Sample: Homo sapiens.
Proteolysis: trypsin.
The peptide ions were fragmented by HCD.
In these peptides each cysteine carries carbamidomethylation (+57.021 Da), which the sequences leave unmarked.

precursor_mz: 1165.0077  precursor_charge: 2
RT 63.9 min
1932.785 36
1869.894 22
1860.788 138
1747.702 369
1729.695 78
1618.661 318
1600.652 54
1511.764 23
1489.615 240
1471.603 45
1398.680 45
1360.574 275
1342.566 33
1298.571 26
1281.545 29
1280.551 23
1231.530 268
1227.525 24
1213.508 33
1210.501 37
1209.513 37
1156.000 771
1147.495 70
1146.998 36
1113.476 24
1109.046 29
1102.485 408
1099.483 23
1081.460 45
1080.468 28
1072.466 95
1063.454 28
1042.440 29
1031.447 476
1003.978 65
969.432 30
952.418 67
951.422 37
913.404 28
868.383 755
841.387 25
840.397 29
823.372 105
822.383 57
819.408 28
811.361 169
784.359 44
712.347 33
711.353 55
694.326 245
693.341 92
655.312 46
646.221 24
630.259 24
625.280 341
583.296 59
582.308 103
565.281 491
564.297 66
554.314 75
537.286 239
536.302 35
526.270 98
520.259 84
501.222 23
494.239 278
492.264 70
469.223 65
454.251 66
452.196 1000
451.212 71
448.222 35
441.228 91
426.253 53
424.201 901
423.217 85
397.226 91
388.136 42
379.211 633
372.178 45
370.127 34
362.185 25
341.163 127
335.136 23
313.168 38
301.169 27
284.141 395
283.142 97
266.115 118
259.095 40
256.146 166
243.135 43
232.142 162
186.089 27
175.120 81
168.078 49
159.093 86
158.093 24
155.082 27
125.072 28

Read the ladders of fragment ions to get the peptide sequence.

The precursor's neutral mass is 2328.001 Da, given m/z 1165.0077 and charge 2+.

y series | from C-terminus | start H2O + H+ (19.018):
y1 175.120: +156.102 = R
y2 232.142: +57.022 = G
y3 379.211: +147.069 = F
y4 494.239: +115.028 = D
y5 625.280: +131.041 = M
y6 811.361: +186.081 = W
y7 868.383: +57.022 = G
y8 1031.447: +163.064 = Y
y9 1102.485: +71.038 = A
y10 1231.530: +129.045 = E
y11 1360.574: +129.044 = E
y12 1489.615: +129.041 = E
y13 1618.661: +129.046 = E
y14 1747.702: +129.041 = E
y15 1860.788: +113.086 = L/I
Step from the last y ion to MH+: 468.22 = a gap, not read here

b ions in order from the N-terminus, measured from a proton (1.007):
b2 186.089: +185.082 = perhaps A + N, or G + Q (order unknown)
b3 283.142: +97.053 = P
b4 469.223: +186.081 = W
b5 582.308: +113.085 = L/I
b6 711.353: +129.045 = E
b7 840.397: +129.044 = E
b8 969.432: +129.035 = E
b10 1227.525: +258.093 = possibly E + E
b11 1298.571: +71.046 = A

The steps fix {185.082}PWLEEEEEAYGWMDFGR, where a mass stands for residues that they leave open. I and L are not distinguished.

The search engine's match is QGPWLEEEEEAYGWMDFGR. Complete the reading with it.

The gap of 185.082 is QG, calculated 185.080.
Total: 2327.979 Da calculated, 2328.001 Da from the precursor.

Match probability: 99%
Annotated peaks: 175.12 y1, 232.14 y2, 379.21 y3, 494.24 y4, 625.28 y5, 811.36 y6, 868.38 y7, 1031.45 y8, 1102.49 y9, 1231.53 y10, 1360.57 y11, 1489.62 y12, 1618.66 y13, 1747.70 y14, 1860.79 y15, 1072.47 y17++, 186.09 b2, 283.14 b3, 469.22 b4, 582.31 b5, 711.35 b6, 840.40 b7, 969.43 b8, 1227.53 b10, 1298.57 b11, 362.19 y3-NH3, 1213.51 y10-H2O, 1342.57 y11-H2O, 1471.60 y12-H2O, 1600.65 y13-H2O, 1729.70 y14-H2O, 1063.45 y17-H2O++, 168.08 b2-H2O, 266.12 b3-NH3, 451.21 b4-H2O, 452.20 b4-NH3, 564.30 b5-H2O, 565.28 b5-NH3, 693.34 b6-H2O, 694.33 b6-NH3, 822.38 b7-H2O, 823.37 b7-NH3, 951.42 b8-H2O, 952.42 b8-NH3, 1080.47 b9-H2O, 1081.46 b9-NH3, 1209.51 b10-H2O, 1210.50 b10-NH3, 1280.55 b11-H2O, 1281.55 b11-NH3, 1932.79 b16-H2O, 158.09 a2, 441.23 a4, 554.31 a5, 1156.00 prec-H2O++, 155.08 int. GP, 243.14 int. LE, 256.15 int. PW-CO, 259.10 int. EE, 284.14 int. PW, 341.16 int. GPW, 370.13 int. EEE-H2O, 372.18 int. LEE, 388.14 int. EEE, 397.23 int. PWL, 454.25 int. GPWL, 501.22 int. LEEE, 526.27 int. PWLE, 655.31 int. PWLEE, 784.36 int. PWLEEE, 159.09 Imm-W